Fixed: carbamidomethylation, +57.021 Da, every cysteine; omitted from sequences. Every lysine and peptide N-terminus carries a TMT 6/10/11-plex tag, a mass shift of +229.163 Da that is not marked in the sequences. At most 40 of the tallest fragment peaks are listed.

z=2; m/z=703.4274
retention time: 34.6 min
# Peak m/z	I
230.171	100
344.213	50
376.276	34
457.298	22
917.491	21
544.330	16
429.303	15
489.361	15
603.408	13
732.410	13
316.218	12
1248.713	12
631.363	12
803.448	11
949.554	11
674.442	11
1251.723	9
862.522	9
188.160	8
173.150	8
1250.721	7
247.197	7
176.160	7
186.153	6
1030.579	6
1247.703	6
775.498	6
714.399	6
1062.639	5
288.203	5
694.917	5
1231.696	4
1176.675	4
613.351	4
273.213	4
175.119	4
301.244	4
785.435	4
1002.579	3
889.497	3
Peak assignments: y1 +K = 376.28; y2 +L = 489.36; y3 +N = 603.41; y4 +A = 674.44; y6 +ST = 862.52; y7 +S = 949.55; y8 +L = 1062.64; b1 +N = 344.21; b2 +L = 457.30; b3 +S = 544.33; b4 +S = 631.36; b5 +T = 732.41; b6 +A = 803.45; b7 +N = 917.49; b8 +L = 1030.58; b4-H2O = 613.35; b5-H2O = 714.40; b6-H2O = 785.44; a1 = 316.22; a2 = 429.30; a7 = 889.50; a8 = 1002.58; parent-NH3^2 = 694.92; intact tag = 230.17
Shortlist:
* NLSSTANLK [0.99]
Modifications: only the fixed ones
Calculated monoisotopic mass: 1404.8342 Da
Matched intensity: 80%
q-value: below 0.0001

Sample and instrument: The sample was obtained from Mus musculus. Gastrocnemius or tibialis anterior lysed in SDC, trypsin digested, TMT 10-plex labeled, high-pH fractionated into 12 fractions; nanoLC (EASY-nLC 1000, C18, 90 min gradient) on Q Exactive HF, HCD. Conditions of this sample: material: skeletal muscle. Proteins were subjected to digestion with trypsin. Instrument | Q Exactive HF.